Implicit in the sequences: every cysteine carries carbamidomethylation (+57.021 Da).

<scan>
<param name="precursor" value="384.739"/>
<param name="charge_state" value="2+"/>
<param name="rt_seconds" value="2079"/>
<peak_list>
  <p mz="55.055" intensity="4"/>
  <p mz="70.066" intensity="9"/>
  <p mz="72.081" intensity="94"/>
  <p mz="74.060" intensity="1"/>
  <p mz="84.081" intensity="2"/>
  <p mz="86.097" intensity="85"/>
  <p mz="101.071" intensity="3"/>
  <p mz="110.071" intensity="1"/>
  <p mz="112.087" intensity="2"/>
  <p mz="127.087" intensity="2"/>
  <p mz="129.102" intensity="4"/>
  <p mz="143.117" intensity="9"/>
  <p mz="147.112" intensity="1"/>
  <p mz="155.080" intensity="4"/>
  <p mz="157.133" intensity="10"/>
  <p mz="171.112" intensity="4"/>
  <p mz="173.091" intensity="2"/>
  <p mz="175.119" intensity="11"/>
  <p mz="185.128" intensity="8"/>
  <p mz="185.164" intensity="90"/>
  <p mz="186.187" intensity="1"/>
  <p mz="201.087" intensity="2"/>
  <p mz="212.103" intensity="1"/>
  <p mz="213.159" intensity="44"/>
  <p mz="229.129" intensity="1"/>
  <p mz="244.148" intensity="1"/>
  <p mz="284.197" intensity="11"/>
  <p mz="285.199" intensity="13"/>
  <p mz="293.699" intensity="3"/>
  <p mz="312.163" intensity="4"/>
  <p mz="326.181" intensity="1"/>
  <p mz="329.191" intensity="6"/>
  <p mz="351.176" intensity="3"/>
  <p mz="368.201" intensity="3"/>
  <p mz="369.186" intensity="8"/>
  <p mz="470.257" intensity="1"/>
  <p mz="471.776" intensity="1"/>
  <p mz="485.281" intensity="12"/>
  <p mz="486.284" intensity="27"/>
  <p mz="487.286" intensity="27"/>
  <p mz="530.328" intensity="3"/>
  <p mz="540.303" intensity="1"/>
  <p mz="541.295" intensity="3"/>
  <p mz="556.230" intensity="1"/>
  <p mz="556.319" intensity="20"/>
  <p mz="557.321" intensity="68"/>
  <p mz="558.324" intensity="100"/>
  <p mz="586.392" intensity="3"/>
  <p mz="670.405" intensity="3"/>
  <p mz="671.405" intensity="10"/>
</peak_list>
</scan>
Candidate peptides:
* VLAVGPGR, probability 0.90
PTMs: none
Chemical formula: C34H61N11O9
Theoretical neutral mass: 767.4654 Da
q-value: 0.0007
Protein: Co-chaperonin GroES (groES, A0A9R0U660)
Residues: 42-49
Order taken from the database: V1-L2, V4-G5, P6-G7
Annotation:
  175.12 y(1)
  329.19 y(3)
  485.28 y(5)
  556.32 y(6)
  213.16 b(2)
  284.20 b(3)
  312.16 y(3)-17
  368.20 y(4)-18
  369.19 y(4)-17
  185.16 a(2)
  127.09 internal GP-28
  143.12 internal AV-28
  155.08 internal GP
  157.13 internal LA-28
  171.11 internal AV
  185.13 internal LA
  212.10 internal GPG
  70.07 imm P
  72.08 imm V
  86.10 imm L/I
  112.09 imm R-17

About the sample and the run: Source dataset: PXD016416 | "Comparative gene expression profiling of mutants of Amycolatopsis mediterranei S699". The material is from Amycolatopsis mediterranei S699. Conditions of this sample: material: cells. The protein sample was treated with trypsin for digestion. Acquisition was done on Q Exactive.